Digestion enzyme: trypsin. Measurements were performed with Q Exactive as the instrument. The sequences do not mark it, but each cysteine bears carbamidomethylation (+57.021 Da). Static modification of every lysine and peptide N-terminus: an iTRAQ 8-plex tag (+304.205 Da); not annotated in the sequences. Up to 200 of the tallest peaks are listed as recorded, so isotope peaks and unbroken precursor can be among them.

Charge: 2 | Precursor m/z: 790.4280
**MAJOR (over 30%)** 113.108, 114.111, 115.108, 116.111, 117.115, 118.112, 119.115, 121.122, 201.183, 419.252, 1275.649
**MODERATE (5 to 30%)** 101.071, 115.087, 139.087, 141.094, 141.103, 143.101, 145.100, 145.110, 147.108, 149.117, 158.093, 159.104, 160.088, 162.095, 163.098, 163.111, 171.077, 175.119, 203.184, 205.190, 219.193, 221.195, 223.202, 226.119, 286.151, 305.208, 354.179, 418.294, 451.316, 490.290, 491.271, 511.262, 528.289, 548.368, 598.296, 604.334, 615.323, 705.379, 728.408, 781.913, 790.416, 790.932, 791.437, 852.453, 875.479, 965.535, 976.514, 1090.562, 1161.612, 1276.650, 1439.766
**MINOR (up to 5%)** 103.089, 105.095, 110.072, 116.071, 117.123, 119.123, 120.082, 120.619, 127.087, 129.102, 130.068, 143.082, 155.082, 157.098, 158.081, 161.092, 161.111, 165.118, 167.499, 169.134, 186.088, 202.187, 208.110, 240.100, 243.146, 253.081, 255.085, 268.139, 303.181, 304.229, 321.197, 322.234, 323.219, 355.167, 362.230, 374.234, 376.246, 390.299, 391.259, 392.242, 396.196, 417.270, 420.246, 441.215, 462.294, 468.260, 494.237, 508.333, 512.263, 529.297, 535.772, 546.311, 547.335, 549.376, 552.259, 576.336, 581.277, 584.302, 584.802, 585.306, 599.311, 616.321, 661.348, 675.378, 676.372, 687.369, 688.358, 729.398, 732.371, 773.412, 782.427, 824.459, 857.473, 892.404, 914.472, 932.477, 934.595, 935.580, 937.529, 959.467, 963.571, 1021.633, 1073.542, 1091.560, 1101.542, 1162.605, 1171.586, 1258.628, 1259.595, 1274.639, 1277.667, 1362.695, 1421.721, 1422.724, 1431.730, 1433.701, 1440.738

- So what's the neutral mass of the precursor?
  First m/z − 1.00728, then × 2: 1578.841 Da.

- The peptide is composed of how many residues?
  Number of residues: 11.

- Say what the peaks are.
  y1 at 175.119, y2 at 303.181, y4 at 528.289, y5 at 615.323, y6 at 728.408, y7 at 875.479, y8 at 976.514, y9 at 1090.562, y10 at 1161.612, b1 at 419.252, b2 at 490.290, b3 at 604.334, b4 at 705.379, b5 at 852.453, b6 at 965.535, y1-NH3 at 158.093, y2-NH3 at 286.151, y4-NH3 at 511.262, y5-NH3 at 598.296, y7-H2O at 857.473, y9-NH3 at 1073.542, b4-H2O at 687.369, b4-NH3 at 688.358, a1 at 391.259, a2 at 462.294, a3 at 576.336, a5 at 824.459, p-NH3²⁺ at 781.913, PQQ internal at 354.179, Q immonium at 101.071, reporter at 113.108, reporter at 114.111, reporter at 115.108, reporter at 116.111, reporter at 117.115, reporter at 117.123, reporter at 118.112, reporter at 119.115, reporter at 121.122, y4-NH3 iso1 at 512.263, y4 iso1 at 529.297, y5 iso1 at 616.321, y9 iso1 at 1091.560

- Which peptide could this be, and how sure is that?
  NANTFISPQQR
Confidence in the match: confident, 99%

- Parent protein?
  Matrix Gla protein (MGP, P08493), residues 39 to 49.

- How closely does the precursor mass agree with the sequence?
  Calc. m/z 790.4283, error -0.4 ppm.

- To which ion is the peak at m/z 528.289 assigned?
  The peak at m/z 528.289 is y4: the last 4 residues (PQQR), charge 1+.

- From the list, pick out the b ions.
  b1, b2, b3, b4, b5 and b6.